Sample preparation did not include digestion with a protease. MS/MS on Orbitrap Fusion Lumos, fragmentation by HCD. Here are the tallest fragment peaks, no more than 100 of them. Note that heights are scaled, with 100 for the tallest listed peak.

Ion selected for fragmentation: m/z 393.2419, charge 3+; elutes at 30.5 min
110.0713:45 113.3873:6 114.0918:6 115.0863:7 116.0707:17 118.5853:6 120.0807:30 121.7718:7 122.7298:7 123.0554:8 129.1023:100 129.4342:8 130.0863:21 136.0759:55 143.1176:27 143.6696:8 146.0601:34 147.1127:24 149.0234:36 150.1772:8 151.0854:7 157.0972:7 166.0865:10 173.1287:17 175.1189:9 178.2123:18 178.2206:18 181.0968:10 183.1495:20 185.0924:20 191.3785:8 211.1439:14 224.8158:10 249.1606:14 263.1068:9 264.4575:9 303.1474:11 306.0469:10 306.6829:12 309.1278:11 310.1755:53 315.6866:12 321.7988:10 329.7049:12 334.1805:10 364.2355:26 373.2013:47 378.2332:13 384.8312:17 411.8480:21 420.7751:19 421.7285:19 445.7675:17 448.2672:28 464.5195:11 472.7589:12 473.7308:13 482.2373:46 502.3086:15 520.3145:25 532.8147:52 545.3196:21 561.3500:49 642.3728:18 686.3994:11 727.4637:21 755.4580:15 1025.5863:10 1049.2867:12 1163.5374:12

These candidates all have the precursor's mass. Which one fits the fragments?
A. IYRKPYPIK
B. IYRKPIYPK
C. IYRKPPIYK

C, i.e. IYRKPPIYK. Tally of matched b and y ions: 5 for A, 5 for B and 8 for C.

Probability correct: 0.99
What each peak is:
129.1023  y1-18
130.0863  y1-17
136.0759  imm. Y
147.1127  y1
249.1606  a2
310.1755  y2
329.7049  b5^2
378.2332  b6^2
448.2672  YRK internal
520.3145  y4
532.8147  y8^2
545.3196  YRKP internal
561.3500  b4
727.4637  a6
755.4580  b6